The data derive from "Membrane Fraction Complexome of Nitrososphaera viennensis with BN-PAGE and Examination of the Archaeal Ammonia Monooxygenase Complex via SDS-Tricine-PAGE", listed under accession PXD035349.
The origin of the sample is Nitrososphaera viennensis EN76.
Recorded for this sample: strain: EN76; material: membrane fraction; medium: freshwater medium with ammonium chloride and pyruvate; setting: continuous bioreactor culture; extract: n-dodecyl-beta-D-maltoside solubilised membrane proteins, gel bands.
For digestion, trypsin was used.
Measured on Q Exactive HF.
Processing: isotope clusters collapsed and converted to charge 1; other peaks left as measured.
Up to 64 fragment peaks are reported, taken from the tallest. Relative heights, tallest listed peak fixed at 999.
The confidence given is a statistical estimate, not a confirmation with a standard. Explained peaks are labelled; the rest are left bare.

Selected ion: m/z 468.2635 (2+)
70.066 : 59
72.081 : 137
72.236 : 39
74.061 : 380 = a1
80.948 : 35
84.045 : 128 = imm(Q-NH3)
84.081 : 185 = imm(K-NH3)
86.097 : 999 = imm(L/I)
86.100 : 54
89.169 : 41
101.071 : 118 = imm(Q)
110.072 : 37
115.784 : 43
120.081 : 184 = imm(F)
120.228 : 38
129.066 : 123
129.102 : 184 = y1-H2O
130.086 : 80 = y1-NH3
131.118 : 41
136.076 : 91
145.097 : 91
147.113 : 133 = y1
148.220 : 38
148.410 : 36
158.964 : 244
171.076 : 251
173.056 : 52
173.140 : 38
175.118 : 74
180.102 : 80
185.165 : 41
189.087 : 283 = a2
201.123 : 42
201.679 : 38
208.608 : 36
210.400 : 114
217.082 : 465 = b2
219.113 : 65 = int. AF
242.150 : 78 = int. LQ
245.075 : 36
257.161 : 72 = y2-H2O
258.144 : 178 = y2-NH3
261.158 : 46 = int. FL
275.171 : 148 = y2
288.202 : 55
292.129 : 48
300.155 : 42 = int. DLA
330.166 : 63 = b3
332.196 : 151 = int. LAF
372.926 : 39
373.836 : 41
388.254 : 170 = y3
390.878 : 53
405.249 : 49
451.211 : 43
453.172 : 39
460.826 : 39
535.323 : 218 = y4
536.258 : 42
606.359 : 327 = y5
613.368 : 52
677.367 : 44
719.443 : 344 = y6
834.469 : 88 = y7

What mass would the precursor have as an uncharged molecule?
The expression (m/z − 1.00728) × 2 evaluates to 934.512 Da.

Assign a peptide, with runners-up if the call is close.
1. TDLAFLQK (confidence 0.99)

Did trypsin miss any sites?
No missed cleavages.

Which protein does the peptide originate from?
Putative Mn2+-dependent serine/threonine protein kinase (NVIE_007880, A0A060HP79), residues 157 to 164.

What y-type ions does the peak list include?
y1, y2, y3, y4, y5, y6 and y7.